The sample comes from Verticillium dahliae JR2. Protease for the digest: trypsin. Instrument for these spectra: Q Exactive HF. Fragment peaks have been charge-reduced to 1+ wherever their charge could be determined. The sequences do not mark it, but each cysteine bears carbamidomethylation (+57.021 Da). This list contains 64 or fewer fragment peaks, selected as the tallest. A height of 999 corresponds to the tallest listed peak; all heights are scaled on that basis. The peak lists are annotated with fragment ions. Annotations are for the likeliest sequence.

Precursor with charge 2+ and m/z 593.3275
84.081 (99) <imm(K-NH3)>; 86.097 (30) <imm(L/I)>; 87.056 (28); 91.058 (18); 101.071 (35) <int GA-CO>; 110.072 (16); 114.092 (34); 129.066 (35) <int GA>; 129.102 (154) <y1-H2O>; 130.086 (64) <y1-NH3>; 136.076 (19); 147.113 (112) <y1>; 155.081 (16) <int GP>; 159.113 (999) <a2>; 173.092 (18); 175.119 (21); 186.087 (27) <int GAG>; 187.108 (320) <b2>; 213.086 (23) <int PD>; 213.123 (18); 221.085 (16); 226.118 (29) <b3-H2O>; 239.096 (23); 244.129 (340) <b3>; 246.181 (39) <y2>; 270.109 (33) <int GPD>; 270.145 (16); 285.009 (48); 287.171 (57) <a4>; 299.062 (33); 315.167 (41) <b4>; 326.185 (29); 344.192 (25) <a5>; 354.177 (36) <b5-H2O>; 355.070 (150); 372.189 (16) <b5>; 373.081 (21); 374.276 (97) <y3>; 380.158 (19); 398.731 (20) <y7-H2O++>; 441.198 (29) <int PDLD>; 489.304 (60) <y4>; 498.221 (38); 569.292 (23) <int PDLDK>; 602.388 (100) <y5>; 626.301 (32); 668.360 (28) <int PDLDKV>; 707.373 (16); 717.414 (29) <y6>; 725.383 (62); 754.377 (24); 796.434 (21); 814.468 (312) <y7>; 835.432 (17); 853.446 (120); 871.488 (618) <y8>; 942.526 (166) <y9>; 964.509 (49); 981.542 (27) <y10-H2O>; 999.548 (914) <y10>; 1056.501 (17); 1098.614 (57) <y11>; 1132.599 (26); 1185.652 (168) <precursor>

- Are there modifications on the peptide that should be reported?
  None.

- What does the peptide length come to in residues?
  A total of 12 residues.

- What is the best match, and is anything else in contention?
  SVGAGPDLDKVK 99%

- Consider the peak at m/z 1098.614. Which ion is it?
  The peak at m/z 1098.614 is assigned to y11, which represents the last 11 residues (VGAGPDLDKVK), charge 1+.

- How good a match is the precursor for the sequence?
  Error in ppm: +0.3 (calculated m/z 593.3273).

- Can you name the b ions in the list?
  b2, b3, b4 and b5.